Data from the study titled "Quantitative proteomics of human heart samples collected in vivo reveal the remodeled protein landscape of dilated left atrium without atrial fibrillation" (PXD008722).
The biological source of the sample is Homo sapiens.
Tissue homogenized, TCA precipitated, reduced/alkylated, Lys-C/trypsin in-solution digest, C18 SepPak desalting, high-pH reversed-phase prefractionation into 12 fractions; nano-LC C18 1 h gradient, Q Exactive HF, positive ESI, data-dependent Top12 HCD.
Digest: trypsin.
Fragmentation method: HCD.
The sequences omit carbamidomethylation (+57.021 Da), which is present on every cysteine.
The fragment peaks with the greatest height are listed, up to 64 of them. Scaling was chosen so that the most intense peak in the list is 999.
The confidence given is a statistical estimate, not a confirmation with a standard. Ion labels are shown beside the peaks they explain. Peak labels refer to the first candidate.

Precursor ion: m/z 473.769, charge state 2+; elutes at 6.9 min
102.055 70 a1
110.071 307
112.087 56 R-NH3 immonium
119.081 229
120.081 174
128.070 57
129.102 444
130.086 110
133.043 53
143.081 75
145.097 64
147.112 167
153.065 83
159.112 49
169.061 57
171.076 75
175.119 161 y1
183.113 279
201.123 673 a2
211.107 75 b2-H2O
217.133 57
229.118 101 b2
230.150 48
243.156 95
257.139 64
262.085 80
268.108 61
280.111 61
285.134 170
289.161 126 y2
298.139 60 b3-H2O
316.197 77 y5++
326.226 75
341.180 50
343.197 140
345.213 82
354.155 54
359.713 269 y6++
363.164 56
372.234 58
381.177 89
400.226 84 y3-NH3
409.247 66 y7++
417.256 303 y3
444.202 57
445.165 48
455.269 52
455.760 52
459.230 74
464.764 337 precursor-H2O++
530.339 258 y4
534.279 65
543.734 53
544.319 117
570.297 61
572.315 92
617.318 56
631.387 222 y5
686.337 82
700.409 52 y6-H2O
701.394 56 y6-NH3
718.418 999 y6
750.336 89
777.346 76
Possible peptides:
#1 EVSTLKNR [high]
PTMs: none
Chemical formula: C39H71N13O14
Calculated mass: 945.5243 Da
Explained intensity: 48%
Protein match: Myosin-10 (MYH10, P35580)
Residues: 1920-1927
Taxon: Homo sapiens
Observed mass: 945.523 Da
Order taken from the database: none